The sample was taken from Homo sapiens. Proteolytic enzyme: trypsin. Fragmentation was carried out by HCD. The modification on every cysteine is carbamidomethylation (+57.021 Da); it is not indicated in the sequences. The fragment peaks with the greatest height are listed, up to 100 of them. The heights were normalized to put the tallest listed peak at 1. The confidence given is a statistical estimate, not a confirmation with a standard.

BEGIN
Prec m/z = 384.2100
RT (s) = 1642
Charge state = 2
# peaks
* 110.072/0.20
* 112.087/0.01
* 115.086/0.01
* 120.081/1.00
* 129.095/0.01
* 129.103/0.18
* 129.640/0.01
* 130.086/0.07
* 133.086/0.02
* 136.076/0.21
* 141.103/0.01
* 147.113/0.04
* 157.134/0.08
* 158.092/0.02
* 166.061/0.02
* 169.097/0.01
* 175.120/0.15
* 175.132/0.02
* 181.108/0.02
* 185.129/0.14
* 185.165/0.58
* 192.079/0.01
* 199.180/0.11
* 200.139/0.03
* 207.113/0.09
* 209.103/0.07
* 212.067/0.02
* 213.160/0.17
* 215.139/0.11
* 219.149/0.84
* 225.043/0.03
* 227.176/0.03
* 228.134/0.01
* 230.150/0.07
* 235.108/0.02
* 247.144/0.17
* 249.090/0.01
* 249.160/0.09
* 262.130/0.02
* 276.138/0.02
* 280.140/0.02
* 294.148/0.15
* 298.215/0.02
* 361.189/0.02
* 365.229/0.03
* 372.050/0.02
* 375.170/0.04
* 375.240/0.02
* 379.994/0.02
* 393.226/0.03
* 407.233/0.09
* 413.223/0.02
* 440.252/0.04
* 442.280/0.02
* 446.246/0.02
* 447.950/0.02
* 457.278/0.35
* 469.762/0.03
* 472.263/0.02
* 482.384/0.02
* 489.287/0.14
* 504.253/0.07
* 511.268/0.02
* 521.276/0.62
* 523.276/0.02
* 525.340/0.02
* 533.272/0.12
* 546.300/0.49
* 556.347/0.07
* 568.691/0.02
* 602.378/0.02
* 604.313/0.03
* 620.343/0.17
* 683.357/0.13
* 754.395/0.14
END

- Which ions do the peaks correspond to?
  147.11 is y1 +K, 294.15 is y2 +M(+15.99), 407.23 is y3 +L, 521.28 is y4 +N, 620.34 is y5 +V, 247.14 is b2 +FV, 361.19 is b3 +N, 129.10 is y1-H2O, 130.09 is y1-NH3, 230.15 is y2-CH4SO, 276.14 is y2-H2O, 457.28 is y4-CH4SO, 504.25 is y4-NH3, 556.35 is y5-CH4SO, 219.15 is a2, 200.14 is int. NL-CO, 228.13 is int. NL, 375.17 is int. NLM(+15.99), 120.08 is F immonium

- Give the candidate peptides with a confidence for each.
  1. FVNLM(+15.99)K: 99%

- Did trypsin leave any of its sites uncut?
  No site was missed.

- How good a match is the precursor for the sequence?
  Calculated m/z: 384.2096; error: +0.9 ppm.

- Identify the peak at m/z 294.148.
  Assignment for m/z 294.148: y2, i.e. the last 2 residues (MK), charge 1+.